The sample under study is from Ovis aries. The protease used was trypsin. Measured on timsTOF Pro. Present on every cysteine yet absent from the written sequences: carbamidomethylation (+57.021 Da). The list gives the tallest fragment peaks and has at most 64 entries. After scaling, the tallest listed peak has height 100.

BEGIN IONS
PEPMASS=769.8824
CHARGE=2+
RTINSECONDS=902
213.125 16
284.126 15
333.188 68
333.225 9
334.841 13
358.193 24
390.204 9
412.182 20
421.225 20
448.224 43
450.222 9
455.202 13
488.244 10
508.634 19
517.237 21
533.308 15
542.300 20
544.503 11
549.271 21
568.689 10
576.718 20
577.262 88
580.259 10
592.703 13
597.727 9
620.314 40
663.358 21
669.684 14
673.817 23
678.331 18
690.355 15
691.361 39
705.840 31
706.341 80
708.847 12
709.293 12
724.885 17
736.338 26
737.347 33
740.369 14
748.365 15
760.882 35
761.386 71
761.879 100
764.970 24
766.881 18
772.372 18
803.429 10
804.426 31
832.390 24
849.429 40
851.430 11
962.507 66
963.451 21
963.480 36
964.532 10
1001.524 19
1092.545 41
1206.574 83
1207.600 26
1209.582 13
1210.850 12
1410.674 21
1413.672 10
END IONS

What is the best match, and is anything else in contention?
KGDFELLCKDGTR (very strong, 99%)

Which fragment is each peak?
333.188  y3
736.338  y6
849.429  y7
962.507  y8
1410.674  y12
705.840  y12 2+
448.224  b4
577.262  b5
690.355  b6
803.429  b7
963.451  b8
1206.574  b10
832.390  y7-NH3
284.126  b3-NH3
673.817  b12-H2O 2+
760.882  parent-H2O 2+
761.386  parent-NH3 2+
390.204  internal-FEL